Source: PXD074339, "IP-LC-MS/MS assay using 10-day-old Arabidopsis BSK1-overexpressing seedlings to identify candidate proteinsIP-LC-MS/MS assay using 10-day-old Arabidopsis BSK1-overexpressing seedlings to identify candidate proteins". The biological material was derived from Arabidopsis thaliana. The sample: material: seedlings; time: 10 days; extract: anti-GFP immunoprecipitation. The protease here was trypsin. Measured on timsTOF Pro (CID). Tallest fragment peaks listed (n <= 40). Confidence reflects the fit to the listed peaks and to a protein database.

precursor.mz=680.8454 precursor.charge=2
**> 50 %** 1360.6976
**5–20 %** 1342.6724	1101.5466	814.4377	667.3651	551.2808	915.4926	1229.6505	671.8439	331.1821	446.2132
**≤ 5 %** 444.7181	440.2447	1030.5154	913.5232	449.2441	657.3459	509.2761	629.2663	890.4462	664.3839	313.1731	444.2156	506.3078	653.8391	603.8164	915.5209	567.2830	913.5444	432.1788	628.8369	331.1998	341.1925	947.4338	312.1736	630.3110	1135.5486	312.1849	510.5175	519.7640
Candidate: MKADTFNLQHR - very high
Elemental formula: C58H93N19O17S
Calculated mass: 1359.6718 Da
Error: +3.3 ppm
Measured neutral mass: 1359.676 Da
Order not shown by the fragments: N7-L8, H10-R11
Matched peaks: 312.1736 -> y2+, 313.1731 -> b3-H2O+, 331.1821 -> b3+, 440.2447 -> y3+, 446.2132 -> b4+, 449.2441 -> y7-H2O++, 551.2808 -> y9++, 667.3651 -> y5+, 671.8439 -> parent-H2O++, 814.4377 -> y6+, 915.4926 -> y7+, 1030.5154 -> y8+, 1101.5466 -> y9+, 1229.6505 -> y10+, 1360.6976 -> parent+